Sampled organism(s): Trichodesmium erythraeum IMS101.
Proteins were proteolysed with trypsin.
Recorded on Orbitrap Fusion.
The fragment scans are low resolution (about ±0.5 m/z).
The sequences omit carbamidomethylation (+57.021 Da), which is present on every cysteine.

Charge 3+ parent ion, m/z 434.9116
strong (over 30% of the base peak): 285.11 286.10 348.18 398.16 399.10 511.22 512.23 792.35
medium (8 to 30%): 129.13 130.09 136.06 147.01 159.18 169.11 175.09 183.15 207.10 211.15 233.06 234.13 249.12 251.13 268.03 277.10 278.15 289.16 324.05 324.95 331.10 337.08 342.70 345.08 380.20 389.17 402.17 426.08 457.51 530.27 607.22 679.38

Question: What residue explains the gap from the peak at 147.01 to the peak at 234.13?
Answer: Measured gap 87.12 versus residue mass 87.03: a match to serine (S).

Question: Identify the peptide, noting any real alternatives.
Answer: IFHLPAIYNSK
Probability correct: 99%

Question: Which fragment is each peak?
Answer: imm(Y) at 136.06; y1 at 147.01; a2 at 233.06; y2 at 234.13; y3-NH3 or b6-H2O²⁺ at 331.10; y3 at 348.18; b3-H2O at 380.20; b3 at 398.16; y4 or b4 at 511.22; y5-NH3 at 607.22; b6 at 679.38; y7 at 792.35

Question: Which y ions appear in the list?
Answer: y1, y2, y3 and y7.

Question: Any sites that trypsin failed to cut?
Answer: Missed sites: 0.

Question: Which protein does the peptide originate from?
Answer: Glutaredoxin (Tery_0356, Q119J9), residues 280 to 290.

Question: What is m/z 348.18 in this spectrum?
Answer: m/z 348.18 is labelled y3, which refers to the last 3 residues (NSK), charge 1+.